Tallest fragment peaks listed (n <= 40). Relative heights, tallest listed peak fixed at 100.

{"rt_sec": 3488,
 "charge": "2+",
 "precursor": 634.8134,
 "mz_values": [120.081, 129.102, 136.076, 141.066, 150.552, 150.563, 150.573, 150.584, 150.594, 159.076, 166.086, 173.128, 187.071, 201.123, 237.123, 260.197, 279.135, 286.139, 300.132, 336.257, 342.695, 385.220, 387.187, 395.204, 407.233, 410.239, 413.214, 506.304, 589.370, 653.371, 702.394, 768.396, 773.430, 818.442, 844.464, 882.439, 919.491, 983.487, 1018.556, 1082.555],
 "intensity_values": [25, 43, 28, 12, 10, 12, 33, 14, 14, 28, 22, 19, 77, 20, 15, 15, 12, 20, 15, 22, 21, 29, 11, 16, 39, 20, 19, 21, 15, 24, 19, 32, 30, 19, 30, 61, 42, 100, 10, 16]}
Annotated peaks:
y2	260.197
y3	407.233
y4	506.304
y5	653.371
y6	768.396
y7	882.439
y8	983.487
y9	1082.555
b2	187.071
b3	286.139
b4	387.187
y1-H2O	129.102
y5-CH4SO	589.370
y7-CH4SO	818.442
y8-CH4SO	919.491
y9-CH4SO	1018.556
a2	159.076
VT-CO internal	173.128
VT internal	201.123
immonium F	120.081
Peptide matches:
1. GEVTNDFVM(ox)LK - almost certain, 99%
Modified residues: oxidation on M9
Calculated monoisotopic mass: 1267.6118 Da
Precursor mass error: +0.3 ppm
Cleavages seen: 8 of 10
Source protein: Large ribosomal subunit protein uL3 (RPL3, P39023)
Protein positions: 324-334
Organism: Homo sapiens
Order not fixed by the main ion series: G1-E2, L10-K11

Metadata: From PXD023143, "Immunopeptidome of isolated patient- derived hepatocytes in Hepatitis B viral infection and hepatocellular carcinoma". Organism(s): Homo sapiens. Conditions of this sample: extract: HLA-I bound peptides (immunoprecipitation). No enzymatic digestion preceded the measurement of these peptides. The spectra come from Orbitrap Fusion Lumos, and fragmentation was by HCD.